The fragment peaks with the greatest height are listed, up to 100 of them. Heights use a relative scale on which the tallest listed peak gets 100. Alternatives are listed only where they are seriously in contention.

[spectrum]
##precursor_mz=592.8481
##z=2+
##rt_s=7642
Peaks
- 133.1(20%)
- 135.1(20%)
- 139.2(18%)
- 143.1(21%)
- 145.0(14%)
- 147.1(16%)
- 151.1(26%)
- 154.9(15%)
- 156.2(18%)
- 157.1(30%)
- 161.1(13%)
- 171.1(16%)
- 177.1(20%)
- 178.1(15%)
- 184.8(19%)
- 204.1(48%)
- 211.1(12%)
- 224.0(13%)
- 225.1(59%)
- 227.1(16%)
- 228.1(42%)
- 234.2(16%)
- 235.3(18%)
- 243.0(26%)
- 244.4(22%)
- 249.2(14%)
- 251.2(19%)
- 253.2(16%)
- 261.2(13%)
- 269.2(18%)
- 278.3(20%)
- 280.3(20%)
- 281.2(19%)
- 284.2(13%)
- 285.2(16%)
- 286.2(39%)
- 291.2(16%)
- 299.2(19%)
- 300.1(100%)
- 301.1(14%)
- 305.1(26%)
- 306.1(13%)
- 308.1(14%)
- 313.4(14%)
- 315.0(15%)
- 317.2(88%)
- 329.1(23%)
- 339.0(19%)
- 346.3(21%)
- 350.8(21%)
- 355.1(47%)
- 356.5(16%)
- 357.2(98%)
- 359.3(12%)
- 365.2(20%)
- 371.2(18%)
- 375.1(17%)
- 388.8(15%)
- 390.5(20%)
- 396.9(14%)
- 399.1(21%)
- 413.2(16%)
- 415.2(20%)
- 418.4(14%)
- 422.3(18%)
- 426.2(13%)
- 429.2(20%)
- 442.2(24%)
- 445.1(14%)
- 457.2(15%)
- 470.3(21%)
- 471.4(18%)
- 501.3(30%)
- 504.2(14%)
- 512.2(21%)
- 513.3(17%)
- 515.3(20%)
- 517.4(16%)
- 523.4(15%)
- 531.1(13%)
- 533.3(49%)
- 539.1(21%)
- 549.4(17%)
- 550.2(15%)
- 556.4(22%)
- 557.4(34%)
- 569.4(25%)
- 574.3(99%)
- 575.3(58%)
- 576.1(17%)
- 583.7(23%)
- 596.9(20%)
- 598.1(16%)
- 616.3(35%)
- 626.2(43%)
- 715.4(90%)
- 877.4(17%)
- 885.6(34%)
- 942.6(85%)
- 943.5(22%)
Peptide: [Acetyl]-SLGGIVDAILGK (confidence 99%)
PTMs: acetylation on the N-terminus | Formula: C53H93N13O17 | Precursor neutral mass: 1183.682 Da | Order not shown by the fragments: S1-L2, A8-I9
Identified fragments: {"147.1": "y1", "204.1": "y2", "225.1": "b2-H2O", "299.2": "y3-H2O", "300.1": "b3", "317.2": "y3", "357.2": "b4", "470.3": "b5", "501.3": "y5", "569.4": "b6", "616.3": "y6", "715.4": "y7", "885.6": "y9", "942.6": "y10", "943.5": "y10 iso1"}

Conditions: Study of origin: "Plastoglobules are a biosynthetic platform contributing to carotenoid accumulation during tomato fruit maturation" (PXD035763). This sample is of Solanum lycopersicum origin. Plastoglobules were isolated from chloroplasts of mature green tomato fruit and chromoplasts of ripe red fruit. Their proteomes were compared to test whether chromoplast plastoglobules act as a carotenoid biosynthesis platform. Two independent biological replicates were analysed per plastid type. Plastoglobules isolated by sucrose gradient flotation, acetone precipitated, miST digestion with LysC/trypsin, SCX cleanup, nanoLC-MS/MS on Orbitrap Exploris 480. The peptides come from proteins digested with trypsin. MS/MS acquired on Orbitrap Exploris 480. Low-resolution MS/MS; allow 0.5 m/z on fragment masses.